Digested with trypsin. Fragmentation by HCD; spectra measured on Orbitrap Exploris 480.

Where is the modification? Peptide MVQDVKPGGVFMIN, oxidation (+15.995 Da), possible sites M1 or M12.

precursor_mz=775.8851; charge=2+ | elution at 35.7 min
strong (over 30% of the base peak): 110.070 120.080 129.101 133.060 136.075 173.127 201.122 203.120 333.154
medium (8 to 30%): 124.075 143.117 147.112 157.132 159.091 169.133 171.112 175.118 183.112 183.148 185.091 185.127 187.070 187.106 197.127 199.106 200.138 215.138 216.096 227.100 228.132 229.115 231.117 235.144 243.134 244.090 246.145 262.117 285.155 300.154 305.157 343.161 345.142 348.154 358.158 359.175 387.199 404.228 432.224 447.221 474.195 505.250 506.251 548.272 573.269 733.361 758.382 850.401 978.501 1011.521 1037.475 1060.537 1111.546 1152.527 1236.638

On the basis of b2 at 231.117, b4 at 474.195 and b10 at 1011.521, the site that fits is M12, not M1. The modification is on M12: MVQDVKPGGVFM[+15.9949]IN.

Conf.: fairly high
What each peak is:
120.080,imm F
133.060,y1
203.120,a2
228.132,y2-H2O
229.115,y2-NH3
231.117,b2
246.145,y2
343.161,internal VQD
359.175,b3
474.195,b4
573.269,b5
850.401,y8
978.501,y9
1011.521,b10
1060.537,y10-NH3